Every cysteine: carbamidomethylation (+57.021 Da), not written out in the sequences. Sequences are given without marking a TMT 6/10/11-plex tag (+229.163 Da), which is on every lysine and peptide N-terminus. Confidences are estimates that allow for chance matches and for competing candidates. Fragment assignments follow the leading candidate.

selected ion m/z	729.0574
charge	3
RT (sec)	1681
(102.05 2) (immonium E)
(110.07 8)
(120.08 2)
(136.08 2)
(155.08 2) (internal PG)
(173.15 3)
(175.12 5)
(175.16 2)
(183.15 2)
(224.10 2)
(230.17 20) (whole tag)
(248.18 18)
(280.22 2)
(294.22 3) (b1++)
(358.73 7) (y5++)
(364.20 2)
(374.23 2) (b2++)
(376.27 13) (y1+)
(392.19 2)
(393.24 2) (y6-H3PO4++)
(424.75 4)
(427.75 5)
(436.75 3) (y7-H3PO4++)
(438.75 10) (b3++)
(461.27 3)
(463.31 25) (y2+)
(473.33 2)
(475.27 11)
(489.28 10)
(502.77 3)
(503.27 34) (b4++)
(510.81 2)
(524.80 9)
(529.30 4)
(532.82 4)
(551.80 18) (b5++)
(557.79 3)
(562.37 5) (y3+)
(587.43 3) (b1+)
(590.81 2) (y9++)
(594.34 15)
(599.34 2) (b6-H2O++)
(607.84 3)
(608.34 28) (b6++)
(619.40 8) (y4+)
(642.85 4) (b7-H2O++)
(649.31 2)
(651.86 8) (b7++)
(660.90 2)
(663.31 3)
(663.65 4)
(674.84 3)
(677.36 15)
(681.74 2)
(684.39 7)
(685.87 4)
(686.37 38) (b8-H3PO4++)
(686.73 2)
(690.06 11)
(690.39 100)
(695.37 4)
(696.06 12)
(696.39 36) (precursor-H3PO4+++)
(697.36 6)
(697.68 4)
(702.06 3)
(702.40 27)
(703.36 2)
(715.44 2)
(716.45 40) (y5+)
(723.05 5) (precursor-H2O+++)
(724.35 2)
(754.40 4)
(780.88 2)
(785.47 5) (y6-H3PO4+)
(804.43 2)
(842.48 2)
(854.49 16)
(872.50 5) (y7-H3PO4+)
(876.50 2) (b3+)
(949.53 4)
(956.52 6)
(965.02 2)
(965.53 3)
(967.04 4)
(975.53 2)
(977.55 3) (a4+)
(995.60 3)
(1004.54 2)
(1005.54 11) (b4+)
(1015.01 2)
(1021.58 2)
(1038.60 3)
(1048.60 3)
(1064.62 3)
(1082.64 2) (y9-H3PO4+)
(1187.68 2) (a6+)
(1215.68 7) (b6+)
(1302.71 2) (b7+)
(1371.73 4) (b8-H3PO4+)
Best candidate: KCEEPLSS[Phospho]PGVSK (confidence 0.99)
Modifications: phosphorylation on S8
Molecular formula: C83[13C]12H161N19[15N]3O31PS
Calculated mass: 2184.1470 Da
Precursor error: +1.5 ppm
Taxon: Danio rerio

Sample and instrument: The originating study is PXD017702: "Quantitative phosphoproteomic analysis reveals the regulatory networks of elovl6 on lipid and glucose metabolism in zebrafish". Organism of origin: Danio rerio. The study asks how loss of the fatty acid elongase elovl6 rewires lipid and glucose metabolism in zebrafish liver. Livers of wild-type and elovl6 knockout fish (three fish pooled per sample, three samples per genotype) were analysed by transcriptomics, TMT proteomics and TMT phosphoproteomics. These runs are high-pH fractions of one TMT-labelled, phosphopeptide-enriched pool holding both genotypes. Sample conditions: material: liver; extract: IMAC phosphopeptide enrichment; tmt mix: wild type and elovl6 knockout livers. The peptides come from proteins digested with trypsin. Instrument: Q Exactive Plus (fragmentation by HCD).